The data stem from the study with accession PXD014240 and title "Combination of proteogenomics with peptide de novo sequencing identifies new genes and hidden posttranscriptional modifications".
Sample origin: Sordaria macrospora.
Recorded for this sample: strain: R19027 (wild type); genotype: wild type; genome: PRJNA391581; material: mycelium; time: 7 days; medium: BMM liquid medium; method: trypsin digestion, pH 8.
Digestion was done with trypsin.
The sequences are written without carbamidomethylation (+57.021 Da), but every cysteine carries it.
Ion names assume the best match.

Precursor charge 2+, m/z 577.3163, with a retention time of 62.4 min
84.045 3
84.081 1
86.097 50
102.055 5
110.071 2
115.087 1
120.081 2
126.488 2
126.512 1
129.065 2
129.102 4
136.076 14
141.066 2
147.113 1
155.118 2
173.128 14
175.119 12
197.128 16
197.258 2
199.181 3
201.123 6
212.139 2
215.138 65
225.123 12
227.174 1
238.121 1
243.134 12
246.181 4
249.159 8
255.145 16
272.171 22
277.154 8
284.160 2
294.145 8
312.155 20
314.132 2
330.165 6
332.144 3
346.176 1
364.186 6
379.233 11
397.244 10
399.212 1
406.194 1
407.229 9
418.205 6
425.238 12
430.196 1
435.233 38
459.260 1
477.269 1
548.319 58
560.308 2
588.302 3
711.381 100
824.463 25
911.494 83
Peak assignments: 175.119 (y1); 272.171 (y2); 435.233 (y3); 548.319 (y4); 711.381 (y5); 824.463 (y6); 911.494 (y7); 243.134 (b2); 330.165 (b3); 255.145 (y2-NH3); 418.205 (y3-NH3); 225.123 (b2-H2O); 312.155 (b3-H2O); 425.238 (b4-H2O); 588.302 (b5-H2O); 102.055 (a1); 215.138 (a2); 173.128 (internal LS-CO); 201.123 (internal LS); 249.159 (internal LY-CO); 277.154 (internal LY); 346.176 (internal SLY-H2O); 364.186 (internal SLY); 477.269 (internal LSLY); 84.045 (imm(E-H2O)); 86.097 (imm(L/I)); 136.076 (imm(Y))
Sequence: ELSLYLYPR
Confidence: firm
Precursor error: +0.1 ppm
Bond coverage: 7 of 8
From protein: Uncharacterized protein (SMACR_05922, A0A8S9A0C2)
Species: Sordaria macrospora
Precursor neutral mass: 1152.618 Da
Stretches of unproven order: E1-L2